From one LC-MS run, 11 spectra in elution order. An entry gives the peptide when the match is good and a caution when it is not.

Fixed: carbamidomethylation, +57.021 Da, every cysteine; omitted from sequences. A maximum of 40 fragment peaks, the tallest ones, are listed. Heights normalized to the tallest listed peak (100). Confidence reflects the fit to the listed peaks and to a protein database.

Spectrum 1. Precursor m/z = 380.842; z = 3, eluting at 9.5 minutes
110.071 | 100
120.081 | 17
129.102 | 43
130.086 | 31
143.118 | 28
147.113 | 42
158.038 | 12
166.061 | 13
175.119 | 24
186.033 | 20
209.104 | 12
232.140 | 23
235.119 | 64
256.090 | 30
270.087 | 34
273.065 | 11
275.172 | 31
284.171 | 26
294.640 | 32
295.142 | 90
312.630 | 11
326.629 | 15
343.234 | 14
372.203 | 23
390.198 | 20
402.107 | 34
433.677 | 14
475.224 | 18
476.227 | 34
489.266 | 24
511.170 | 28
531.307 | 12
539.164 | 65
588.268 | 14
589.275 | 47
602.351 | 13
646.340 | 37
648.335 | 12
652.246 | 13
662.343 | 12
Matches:
  ESM[Oxidation]HLHDGAK 90%
Explained intensity: 25%; Organism: Bos taurus; Neutral mass: 1139.504 Da; Order not shown by the fragments: E1-H6, G8-A9
Peak assignments:
ion	m/z
immonium H	110.07
y1-H2O+	129.10
y1-NH3+	130.09
y1+	147.11
y3+	275.17
y4+	390.20
b7++	433.68

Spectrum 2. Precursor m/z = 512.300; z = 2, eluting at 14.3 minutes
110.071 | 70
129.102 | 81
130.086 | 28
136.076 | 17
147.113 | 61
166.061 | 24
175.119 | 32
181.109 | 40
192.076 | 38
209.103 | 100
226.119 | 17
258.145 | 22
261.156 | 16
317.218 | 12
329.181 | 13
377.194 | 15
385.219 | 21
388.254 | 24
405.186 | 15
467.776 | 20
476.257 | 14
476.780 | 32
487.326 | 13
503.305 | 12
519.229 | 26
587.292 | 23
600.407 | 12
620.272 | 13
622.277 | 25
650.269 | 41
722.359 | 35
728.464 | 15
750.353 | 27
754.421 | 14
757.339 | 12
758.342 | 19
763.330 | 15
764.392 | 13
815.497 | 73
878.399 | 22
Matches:
  AHSQLVAGIK 99%
Explained intensity: 53%; Organism: Bos taurus; Neutral mass: 1022.585 Da; Order not shown by the fragments: G8-I9
Peak assignments:
ion	m/z
immonium H	110.07
y1-H2O+	129.10
y1-NH3+	130.09
y1+	147.11
a2+	181.11
b2+	209.10
y3+	317.22
int(SQL)	329.18
y4+	388.25
y9-H2O++	467.78
y9++	476.78
y5+	487.33
y6+	600.41
y7+	728.46
y8+	815.50

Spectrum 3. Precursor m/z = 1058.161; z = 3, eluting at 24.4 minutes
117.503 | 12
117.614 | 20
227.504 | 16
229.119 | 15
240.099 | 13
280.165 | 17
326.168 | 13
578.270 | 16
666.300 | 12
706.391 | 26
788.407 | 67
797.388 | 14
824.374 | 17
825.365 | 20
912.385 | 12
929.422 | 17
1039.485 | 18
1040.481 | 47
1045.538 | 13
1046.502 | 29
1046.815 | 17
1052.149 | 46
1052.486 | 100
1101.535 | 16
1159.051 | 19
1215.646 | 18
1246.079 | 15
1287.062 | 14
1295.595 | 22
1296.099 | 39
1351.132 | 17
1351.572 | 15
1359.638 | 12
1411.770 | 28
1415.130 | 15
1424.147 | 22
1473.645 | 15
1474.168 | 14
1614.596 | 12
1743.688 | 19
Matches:
  EPVEQTGDDERTDCEPVGLEKPIEQSSK 90%
Explained intensity: 63%; Neutral mass: 3171.461 Da; Order not shown by the fragments: E1-V3, T6-D8, E10-E15, P16-V17, G18-L19, E20-K21, P22-I23, E24-K28
Peak assignments:
ion	m/z
int(VE)	229.12
b3+	326.17
y5+	578.27
b6-H2O+	666.30
y13++	706.39
y7+	788.41
y9+	1045.54
precursor-H2O+++	1052.15
precursor-NH3+++	1052.49
y19++	1101.54
y20++	1159.05
y11+	1215.65
y23-NH3++	1287.06
y23++	1295.60
y23++ iso1	1296.10
y24-NH3++	1351.13
y24++	1359.64
y13+	1411.77
y25-H2O++	1415.13
y25++	1424.15
b14-H2O+	1614.60
b15-H2O+	1743.69

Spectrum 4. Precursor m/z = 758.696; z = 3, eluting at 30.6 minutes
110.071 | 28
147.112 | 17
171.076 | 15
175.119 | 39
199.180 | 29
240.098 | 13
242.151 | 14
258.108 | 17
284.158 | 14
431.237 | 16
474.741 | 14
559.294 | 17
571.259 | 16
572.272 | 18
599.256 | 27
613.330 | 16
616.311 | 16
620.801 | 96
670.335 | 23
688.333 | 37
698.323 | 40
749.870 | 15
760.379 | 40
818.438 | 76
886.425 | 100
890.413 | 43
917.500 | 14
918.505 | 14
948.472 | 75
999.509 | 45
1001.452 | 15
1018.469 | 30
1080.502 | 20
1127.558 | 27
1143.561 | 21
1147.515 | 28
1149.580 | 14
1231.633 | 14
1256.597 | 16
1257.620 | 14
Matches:
  RLDVEGSELQEQMAEQQQR 99%
Explained intensity: 36%; Organism: Bos taurus; Neutral mass: 2273.066 Da; Order not shown by the fragments: R1-E5, G6-E8, M13-A14
Peak assignments:
ion	m/z
y1+	175.12
y3+	431.24
y4+	559.29
b5+	613.33
y5+	688.33
b8+	886.43
y7+	890.41
b9+	999.51
y8-NH3+	1001.45
y8+	1018.47
b10+	1127.56
y9+	1147.52

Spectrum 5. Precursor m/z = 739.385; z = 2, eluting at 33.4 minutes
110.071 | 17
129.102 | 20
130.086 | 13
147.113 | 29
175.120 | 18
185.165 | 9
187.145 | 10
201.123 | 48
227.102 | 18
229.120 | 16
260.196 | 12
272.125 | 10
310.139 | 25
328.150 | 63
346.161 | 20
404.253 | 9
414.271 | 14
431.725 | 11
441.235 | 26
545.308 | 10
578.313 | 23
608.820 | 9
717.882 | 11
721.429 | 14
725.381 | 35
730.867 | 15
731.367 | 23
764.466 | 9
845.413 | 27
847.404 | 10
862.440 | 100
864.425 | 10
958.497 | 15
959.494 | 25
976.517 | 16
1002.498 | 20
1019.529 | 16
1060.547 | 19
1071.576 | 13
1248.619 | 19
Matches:
  LVCLQSVCNSGLK 90%
Explained intensity: 18%; Organism: Bos taurus; Neutral mass: 1476.755 Da; Order not shown by the fragments: L1-Q5, S6-N9, S10-G11
Peak assignments:
ion	m/z
y1-H2O+	129.10
y1-NH3+	130.09
y1+	147.11
a2+	185.17
y2+	260.20
y4+	404.25
precursor-NH3++	730.87
precursor-NH3++ iso1	731.37
y8-NH3+	847.40
y8+	864.43

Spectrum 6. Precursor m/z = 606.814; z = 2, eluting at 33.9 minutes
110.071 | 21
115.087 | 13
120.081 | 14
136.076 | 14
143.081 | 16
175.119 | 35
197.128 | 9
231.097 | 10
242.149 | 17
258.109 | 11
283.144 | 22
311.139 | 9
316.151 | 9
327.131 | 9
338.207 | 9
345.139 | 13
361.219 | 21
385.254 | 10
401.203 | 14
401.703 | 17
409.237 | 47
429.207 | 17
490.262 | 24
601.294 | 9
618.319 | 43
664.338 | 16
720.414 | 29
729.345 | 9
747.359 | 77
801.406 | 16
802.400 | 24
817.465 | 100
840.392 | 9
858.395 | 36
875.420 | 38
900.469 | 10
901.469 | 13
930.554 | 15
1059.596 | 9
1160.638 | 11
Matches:
  [Gln->pyro-Glu]-QLLQEQESVR 99%
Explained intensity: 40%; Organism: Bos taurus; Neutral mass: 1211.613 Da; Order not shown by the fragments: Q1-L3, S8-V9
Peak assignments:
ion	m/z
y1+	175.12
a2+	197.13
int(ESV)	316.15
b3+	338.21
y3+	361.22
y7-H2O++	429.21
y4+	490.26
y5-NH3+	601.29
y5+	618.32
y6-H2O+	729.35
y6+	747.36
y7-NH3+	858.40
y7+	875.42
Probably co-isolated: AASDIAMTELPPTHPIR/3 at m/z 607.32, with b2+ 143.08, b4+ 345.14, y3+ 385.25, y6+ 720.41, y7+ 817.47, y8+ 930.55, y9+ 1059.60, y10+ 1160.64

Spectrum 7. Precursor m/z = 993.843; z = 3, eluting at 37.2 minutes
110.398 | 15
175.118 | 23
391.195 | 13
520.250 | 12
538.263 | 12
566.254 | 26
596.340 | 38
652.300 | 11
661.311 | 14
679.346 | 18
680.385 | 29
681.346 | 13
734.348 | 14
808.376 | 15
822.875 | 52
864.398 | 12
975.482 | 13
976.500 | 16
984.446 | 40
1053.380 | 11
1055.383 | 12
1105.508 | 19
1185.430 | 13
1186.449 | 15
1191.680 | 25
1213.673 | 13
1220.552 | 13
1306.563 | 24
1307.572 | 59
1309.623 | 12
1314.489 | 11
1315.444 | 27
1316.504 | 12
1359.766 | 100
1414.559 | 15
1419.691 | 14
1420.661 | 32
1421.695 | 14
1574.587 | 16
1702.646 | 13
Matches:
  QKGDTSASTTAGDTLSVPAPVVQHEELIK 60%
Neutral mass: 2978.507 Da
Peak assignments:
ion	m/z
y10++	596.34
b14-H2O++	652.30
y12++	680.39
b12+	1105.51
y10+	1191.68
b13+	1220.55
y12+	1359.77

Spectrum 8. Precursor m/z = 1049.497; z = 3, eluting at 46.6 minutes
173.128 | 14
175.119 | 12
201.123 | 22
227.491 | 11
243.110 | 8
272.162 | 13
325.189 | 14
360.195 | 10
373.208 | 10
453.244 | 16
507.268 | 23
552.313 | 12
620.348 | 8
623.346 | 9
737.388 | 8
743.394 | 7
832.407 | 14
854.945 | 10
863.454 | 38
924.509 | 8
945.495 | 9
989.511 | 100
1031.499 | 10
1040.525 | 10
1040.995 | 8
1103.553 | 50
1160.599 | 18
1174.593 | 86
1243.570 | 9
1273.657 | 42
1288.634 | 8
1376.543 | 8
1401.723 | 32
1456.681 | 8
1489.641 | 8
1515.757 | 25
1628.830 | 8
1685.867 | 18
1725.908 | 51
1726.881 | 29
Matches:
  TYHDLCEGSANQLQQLQSQLAQQTEQK 90%
Explained intensity: 12%; Organism: Bos taurus; Neutral mass: 3145.469 Da; Order not shown by the fragments: T1-Q12, S18-Q19, A21-K27
Peak assignments:
ion	m/z
y7+	832.41
y8+	945.50
y10+	1160.60
y11+	1288.63
b12+	1376.54
y12+	1401.72
b13+	1489.64

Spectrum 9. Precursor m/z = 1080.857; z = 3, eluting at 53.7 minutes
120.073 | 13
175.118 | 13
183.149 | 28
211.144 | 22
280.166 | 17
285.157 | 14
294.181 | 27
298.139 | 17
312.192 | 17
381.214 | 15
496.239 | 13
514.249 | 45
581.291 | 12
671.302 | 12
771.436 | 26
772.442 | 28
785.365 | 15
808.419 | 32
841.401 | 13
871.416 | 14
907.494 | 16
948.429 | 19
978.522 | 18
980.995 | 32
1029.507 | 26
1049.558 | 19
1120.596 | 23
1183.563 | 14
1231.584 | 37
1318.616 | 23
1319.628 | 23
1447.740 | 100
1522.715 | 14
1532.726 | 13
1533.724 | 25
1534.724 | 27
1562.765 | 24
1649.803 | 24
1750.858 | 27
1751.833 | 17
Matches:
  VTPEAPFEPSQPPVIEGFSPSVYSTSESFK 90%
Explained intensity: 30%; Organism: Bos taurus; Neutral mass: 3239.549 Da; Order not shown by the fragments: V1-E8, P9-Q11, P12-E16, G17-F18, P20-V22, S24-E27, F29-K30
Peak assignments:
ion	m/z
b3-H2O+	280.17
y2+	294.18
int(PEA)	298.14
y3+	381.21
int(PEAPFE)	671.30
y7+	785.37
b8+	871.42
y8+	948.43
y19++	1029.51
b11+	1183.56
y11+	1231.58
y12+	1318.62
y12+ iso1	1319.63
y14+	1522.72
Probably co-isolated: LSPITSDPTEAAAVGAVEASFK/2 at m/z 1081.06, with y5+ 581.29, y8+ 808.42, y9+ 907.49, y10+ 978.52, y11+ 1049.56, y12+ 1120.60, y15+ 1447.74, y16+ 1562.77, y17+ 1649.80, y18+ 1750.86

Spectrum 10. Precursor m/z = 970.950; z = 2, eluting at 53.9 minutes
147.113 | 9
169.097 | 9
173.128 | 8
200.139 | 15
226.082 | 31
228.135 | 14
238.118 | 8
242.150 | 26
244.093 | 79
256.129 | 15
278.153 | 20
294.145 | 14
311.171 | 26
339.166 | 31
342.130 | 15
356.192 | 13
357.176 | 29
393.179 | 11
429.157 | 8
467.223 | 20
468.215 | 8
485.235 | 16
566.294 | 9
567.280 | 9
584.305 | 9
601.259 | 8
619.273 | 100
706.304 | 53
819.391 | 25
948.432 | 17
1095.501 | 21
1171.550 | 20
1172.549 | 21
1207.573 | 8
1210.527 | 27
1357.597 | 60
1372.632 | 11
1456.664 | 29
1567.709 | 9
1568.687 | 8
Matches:
  ENIQVFDFELSPEDMK 99%
Explained intensity: 81%; Neutral mass: 1939.885 Da; Order not shown by the fragments: E1-N2, P12-E13
Peak assignments:
ion	m/z
y1+	147.11
int(NI-CO)	200.14
b2-H2O+	226.08
int(NI)	228.14
int(IQ)	242.15
b2+	244.09
y2+	278.15
b3-H2O+	339.17
int(PED)	342.13
int(NIQ)	356.19
b3+	357.18
y3+	393.18
b4-H2O+	467.22
b4+	485.24
b5-H2O+	566.29
b5-NH3+	567.28
b5+	584.31
y5-H2O+	601.26
y5+	619.27
y6+	706.30
y7+	819.39
y8+	948.43
y9+	1095.50
y10+	1210.53
y11+	1357.60
y12+	1456.66
y13-NH3+	1567.71

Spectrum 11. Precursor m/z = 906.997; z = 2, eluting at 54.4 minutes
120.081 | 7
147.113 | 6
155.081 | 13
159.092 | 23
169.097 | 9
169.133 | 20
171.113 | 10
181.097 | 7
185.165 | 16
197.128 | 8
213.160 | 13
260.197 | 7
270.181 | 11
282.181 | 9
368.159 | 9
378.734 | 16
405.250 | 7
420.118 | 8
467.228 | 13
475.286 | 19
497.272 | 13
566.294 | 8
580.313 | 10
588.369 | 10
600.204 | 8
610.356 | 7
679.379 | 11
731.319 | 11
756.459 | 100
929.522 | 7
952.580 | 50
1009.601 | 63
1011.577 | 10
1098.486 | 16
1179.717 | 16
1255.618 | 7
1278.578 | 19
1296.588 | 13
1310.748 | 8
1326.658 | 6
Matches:
  LEDTALQILLACPISR 60%
Neutral mass: 1811.979 Da
Peak assignments:
ion	m/z
y8+	929.52
Probably co-isolated: IVGYFVSGCDPTIMGIGPVPAISGALK/3 at m/z 907.15, with y1+ 147.11, b2+ 213.16, y2+ 260.20, b3+ 270.18, y5+ 475.29, b5+ 580.31, y6+ 588.37, b6+ 679.38, y8+ 756.46, y10+ 952.58, y11+ 1009.60, b10+ 1098.49, y13+ 1179.72, b12+ 1296.59, y14+ 1310.75

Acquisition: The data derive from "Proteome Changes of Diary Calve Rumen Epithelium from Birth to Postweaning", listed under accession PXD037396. The sample material stems from Bos taurus. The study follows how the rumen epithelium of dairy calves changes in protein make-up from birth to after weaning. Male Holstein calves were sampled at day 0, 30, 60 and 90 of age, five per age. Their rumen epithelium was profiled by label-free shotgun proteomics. Recorded for this sample: strain: Holstein; material: rumen epithelium. The proteins underwent trypsin digestion. Fragmentation was carried out by HCD, with Q Exactive HF as the instrument.